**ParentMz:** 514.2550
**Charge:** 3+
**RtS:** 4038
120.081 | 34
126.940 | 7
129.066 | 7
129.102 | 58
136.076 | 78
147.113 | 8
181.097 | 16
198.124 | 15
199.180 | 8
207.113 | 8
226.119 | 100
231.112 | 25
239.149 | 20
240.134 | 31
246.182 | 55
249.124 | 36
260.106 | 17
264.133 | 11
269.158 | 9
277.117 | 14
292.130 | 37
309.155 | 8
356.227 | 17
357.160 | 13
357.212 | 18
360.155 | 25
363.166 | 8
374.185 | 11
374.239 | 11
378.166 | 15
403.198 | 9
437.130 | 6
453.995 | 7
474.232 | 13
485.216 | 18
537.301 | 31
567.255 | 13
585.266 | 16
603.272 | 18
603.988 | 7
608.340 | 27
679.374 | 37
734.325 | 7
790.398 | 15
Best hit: EFTPQMQAAYQKV (firm)
Precursor error: +2.6 ppm
Bonds covered: 9 of 12
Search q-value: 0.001
Organism: Homo sapiens
Measured neutral mass: 1539.743 Da
Fragment annotation: 246.182 = y2 +KV; 374.239 = y3 +Q; 537.301 = y4 +Y; 269.158 = y4^2; 608.340 = y5 +A; 679.374 = y6 +A; 277.117 = b2 +EF; 378.166 = b3 +T; 603.272 = b5 +PQ; 734.325 = b6 +M; 356.227 = y3-H2O; 357.212 = y3-NH3; 790.398 = y7-NH3; 360.155 = b3-H2O; 585.266 = b5-H2O; 249.124 = a2; 198.124 = internal PQ-CO; 226.119 = internal PQ; 260.106 = internal QM; 264.133 = internal YQ-CO; 292.130 = internal YQ; 357.160 = internal PQM; 363.166 = internal AYQ; 474.232 = internal FTPQ; 485.216 = internal PQMQ; 120.081 = F immonium; 136.076 = Y immonium

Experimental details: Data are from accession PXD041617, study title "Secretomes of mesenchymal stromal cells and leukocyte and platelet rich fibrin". Source organism: Homo sapiens. Recorded for this sample: material: L-PRF conditioned medium; extract: conditioned medium, 3 kDa ultrafiltration. Proteolytic enzyme: trypsin. Peptides were fragmented with HCD and the spectra were recorded on LTQ Orbitrap Elite.